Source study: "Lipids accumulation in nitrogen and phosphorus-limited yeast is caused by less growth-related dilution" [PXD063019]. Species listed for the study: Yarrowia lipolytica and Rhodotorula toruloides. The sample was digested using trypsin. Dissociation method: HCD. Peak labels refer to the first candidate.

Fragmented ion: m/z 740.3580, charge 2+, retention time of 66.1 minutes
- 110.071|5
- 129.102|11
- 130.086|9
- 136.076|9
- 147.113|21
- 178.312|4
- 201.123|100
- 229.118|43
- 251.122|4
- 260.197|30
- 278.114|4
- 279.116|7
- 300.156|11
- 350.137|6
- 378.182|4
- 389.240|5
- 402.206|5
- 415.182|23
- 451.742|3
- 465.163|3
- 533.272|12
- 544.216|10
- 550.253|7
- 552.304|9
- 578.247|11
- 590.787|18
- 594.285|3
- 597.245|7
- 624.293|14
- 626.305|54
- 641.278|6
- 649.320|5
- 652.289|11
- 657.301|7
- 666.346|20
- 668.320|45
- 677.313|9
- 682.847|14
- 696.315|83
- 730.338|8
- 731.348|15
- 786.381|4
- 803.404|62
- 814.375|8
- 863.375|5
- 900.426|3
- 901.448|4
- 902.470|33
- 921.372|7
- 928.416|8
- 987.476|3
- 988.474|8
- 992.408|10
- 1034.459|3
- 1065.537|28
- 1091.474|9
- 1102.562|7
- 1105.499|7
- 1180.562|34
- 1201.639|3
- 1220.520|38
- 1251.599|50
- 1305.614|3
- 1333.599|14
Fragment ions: y1 at 147.113 | y2 at 260.197 | y3 at 389.240 | y4 at 552.304 | y5 at 666.346 | y6 at 803.404 | y6++ at 402.206 | y7 at 902.470 | y7++ at 451.742 | y8 at 1065.537 | y8++ at 533.272 | y9 at 1180.562 | y9++ at 590.787 | y10 at 1251.599 | y10++ at 626.305 | y11++ at 682.847 | b2 at 229.118 | b3 at 300.156 | b4 at 415.182 | b5 at 578.247 | b6 at 677.313 | b7 at 814.375 | b8 at 928.416 | b9 at 1091.474 | b10 at 1220.520 | b11 at 1333.599 | y1-H2O at 129.102 | y1-NH3 at 130.086 | y5-NH3 at 649.320 | y6-NH3 at 786.381 | a2 at 201.123 | a5 at 550.253 | a8 at 900.426 | a11 at 1305.614 | precursor-H2O++ at 731.348 | internal-NY at 278.114 | internal-ADY at 350.137 | internal-HNYE at 544.216 | immonium H at 110.071 | immonium Y at 136.076
Best hit: DIADYVHNYEIK
Probability correct: 0.99
Alternative assignments: none
Elemental formula: C67H98N16O22
Mass error: -1.8 ppm
Intensity explained: 74%
Bonds covered: 11 of 11
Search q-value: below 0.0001
Precursor neutral mass: 1478.701 Da
Peptide ends: one end was not made by the enzyme
Order not shown by the fragments: none